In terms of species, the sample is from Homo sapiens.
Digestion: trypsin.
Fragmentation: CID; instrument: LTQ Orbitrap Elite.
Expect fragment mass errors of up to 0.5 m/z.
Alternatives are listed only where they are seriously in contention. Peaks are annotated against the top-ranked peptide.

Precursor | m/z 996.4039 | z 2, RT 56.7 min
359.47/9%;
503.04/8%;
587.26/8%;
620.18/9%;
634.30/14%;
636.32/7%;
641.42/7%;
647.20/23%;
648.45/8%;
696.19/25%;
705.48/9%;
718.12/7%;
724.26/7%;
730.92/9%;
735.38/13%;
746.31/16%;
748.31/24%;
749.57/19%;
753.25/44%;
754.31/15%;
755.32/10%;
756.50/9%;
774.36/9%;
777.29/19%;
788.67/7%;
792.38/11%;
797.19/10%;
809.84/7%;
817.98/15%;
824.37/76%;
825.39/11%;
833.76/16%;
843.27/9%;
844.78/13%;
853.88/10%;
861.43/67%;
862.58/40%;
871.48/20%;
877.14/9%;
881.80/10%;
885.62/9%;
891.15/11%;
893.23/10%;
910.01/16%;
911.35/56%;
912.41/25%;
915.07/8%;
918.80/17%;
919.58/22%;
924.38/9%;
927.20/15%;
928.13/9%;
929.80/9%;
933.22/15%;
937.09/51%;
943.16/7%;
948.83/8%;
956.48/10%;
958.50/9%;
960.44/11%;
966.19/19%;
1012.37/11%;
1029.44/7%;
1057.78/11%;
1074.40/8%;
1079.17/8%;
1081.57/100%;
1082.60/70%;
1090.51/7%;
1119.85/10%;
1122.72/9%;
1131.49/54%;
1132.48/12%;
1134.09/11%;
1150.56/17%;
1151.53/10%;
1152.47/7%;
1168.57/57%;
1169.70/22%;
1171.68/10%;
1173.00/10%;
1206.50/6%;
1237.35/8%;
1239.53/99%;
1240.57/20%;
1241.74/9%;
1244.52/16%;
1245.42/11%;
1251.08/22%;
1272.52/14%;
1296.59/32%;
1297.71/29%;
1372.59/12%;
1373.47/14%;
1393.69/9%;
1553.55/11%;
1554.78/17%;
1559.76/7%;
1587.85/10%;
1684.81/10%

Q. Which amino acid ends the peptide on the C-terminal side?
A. T (threonine).

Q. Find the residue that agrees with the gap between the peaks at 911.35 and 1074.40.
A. Gap 163.05: tyrosine (Y), residue mass 163.06.

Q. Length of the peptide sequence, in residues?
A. A total of 18 residues.

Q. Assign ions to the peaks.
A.
b(9): 1081.57
b(11): 1239.53
y(8): 824.37
b(9) isotope: 1082.60
b(7): 861.43
b(10): 1168.57
y(9): 911.35
y(11): 1131.49
b(17)(2+): 937.09
y(7): 753.25
b(7) isotope: 862.58
b(12): 1296.59
b(12) isotope: 1297.71
y(9) isotope: 912.41
y(6): 696.19
b(6): 748.31
b(10) isotope: 1169.70
b(11) isotope: 1240.57
b(10)-18: 1150.56
y(12): 1244.52
y(7) isotope: 754.31
y(13): 1372.59
y(11) isotope: 1132.48
y(12) isotope: 1245.42
y(8) isotope: 825.39
b(14): 1553.55
b(15): 1684.81
b(13): 1393.69
b(5): 620.18
y(10): 1074.40

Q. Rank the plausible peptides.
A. KEDSC(+57.02)QLGYSAGPC(+57.02)MGMT (0.99)

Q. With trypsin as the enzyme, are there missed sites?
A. Cleavage did not occur after K1; the total is 1.

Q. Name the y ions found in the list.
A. y6, y7, y8, y9, y10, y11, y12 and y13.

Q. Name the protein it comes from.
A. Protein AMBP (AMBP, P02760), residues 227 to 244.

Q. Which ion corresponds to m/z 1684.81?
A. The ion observed at m/z 1684.81 is b(15). It represents the first 15 residues (KEDSCQLGYSAGPCM), charge 1+.